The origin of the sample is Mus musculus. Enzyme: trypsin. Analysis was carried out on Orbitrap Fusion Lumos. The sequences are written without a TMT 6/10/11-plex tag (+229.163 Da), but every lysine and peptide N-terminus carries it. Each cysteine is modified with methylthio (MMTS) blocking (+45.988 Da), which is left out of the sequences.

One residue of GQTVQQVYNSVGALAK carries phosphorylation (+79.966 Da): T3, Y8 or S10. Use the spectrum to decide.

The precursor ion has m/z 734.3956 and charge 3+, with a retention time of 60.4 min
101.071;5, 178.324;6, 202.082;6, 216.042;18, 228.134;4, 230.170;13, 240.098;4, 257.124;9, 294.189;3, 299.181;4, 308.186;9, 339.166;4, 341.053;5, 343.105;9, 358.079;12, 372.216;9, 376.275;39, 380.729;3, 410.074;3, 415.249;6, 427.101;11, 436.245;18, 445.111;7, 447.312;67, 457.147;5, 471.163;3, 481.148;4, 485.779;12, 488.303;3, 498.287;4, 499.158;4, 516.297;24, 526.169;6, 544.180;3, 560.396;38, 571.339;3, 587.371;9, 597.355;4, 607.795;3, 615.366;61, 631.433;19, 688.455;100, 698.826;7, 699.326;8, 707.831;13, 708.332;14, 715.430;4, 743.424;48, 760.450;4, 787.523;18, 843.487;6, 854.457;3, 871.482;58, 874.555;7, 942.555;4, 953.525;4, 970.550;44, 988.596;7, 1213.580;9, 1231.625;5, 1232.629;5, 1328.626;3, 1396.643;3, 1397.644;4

It is Y8, and not S10, that fits y7 at 874.555, y8 at 988.596 and b8 at 1213.580. The site that agrees with b4 at 615.366, b5 at 743.424 and b6 at 871.482 is Y8 and not T3. Assigned site Y8: GQTVQQVY[Phospho]NSVGALAK.

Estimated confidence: confident, 99%
Marked peaks: 101.071 is immonium Q | 202.082 is int(NS) | 216.042 is immonium Y(ph) | 228.134 is int(VQ) | 230.170 is whole tag | 257.124 is int(QQ) | 343.105 is int(VY[Phospho]) | 358.079 is int(Y[Phospho]N) | 376.275 is y1 | 415.249 is b2 | 427.101 is int(Y[Phospho]NS-H2O) | 445.111 is int(Y[Phospho]NS) | 447.312 is y2 | 457.147 is int(VY[Phospho]N) | 471.163 is int(QVY[Phospho]) | 488.303 is a3 | 498.287 is b3-H2O | 516.297 is b3 | 544.180 is int(VY[Phospho]NS) | 560.396 is y3 | 587.371 is a4 | 597.355 is b4-H2O | 615.366 is b4 | 631.433 is y4 | 688.455 is y5 | 715.430 is a5 | 743.424 is b5 | 787.523 is y6 | 843.487 is a6 | 854.457 is b6-NH3 | 871.482 is b6 | 874.555 is y7 | 942.555 is a7 | 953.525 is b7-NH3 | 970.550 is b7 | 988.596 is y8 | 1213.580 is b8 | 1231.625 is y9 | 1232.629 is y9+i | 1396.643 is b10-H2O | 1397.644 is b10-H2O+i